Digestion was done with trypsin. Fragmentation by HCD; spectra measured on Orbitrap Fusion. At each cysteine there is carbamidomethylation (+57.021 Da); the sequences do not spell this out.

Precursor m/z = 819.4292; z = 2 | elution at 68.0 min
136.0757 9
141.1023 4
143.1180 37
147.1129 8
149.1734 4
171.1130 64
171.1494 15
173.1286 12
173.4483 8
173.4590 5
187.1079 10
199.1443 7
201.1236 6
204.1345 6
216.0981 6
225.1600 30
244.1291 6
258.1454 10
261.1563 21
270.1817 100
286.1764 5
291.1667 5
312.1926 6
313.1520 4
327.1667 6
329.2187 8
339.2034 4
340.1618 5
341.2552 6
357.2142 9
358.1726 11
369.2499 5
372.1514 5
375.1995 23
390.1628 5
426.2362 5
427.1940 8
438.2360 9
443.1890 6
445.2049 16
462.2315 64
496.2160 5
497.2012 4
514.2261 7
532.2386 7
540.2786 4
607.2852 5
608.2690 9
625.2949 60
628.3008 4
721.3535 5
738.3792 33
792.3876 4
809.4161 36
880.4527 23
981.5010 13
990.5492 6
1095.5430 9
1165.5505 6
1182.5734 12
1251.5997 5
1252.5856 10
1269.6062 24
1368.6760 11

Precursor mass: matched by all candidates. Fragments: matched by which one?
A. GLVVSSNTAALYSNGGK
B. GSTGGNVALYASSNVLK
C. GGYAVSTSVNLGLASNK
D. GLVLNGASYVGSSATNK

A (GLVVSSNTAALYSNGGK).

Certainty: high
Identified fragments: 136.08 is immonium Y, 143.12 is a2, 147.11 is y1, 171.11 is b2, 171.15 is internal VV-CO, 187.11 is y2-NH3, 199.14 is internal VV, 204.13 is y2, 216.10 is internal NT, 244.13 is y3-NH3, 261.16 is y3, 270.18 is b3, 286.18 is internal VVS, 341.26 is a4, 357.21 is internal TAAL, 358.17 is y4-NH3, 369.25 is b4, 375.20 is y4, 390.16 is internal SSNT, 445.20 is y5-NH3, 462.23 is y5, 607.29 is y6-H2O, 608.27 is y6-NH3, 625.29 is y6, 721.35 is y7-NH3, 738.38 is y7, 792.39 is y8-NH3, 809.42 is y8, 880.45 is y9, 981.50 is y10, 1095.54 is y11, 1165.55 is y12-NH3, 1182.57 is y12, 1251.60 is y13-H2O, 1252.59 is y13-NH3, 1269.61 is y13, 1368.68 is y14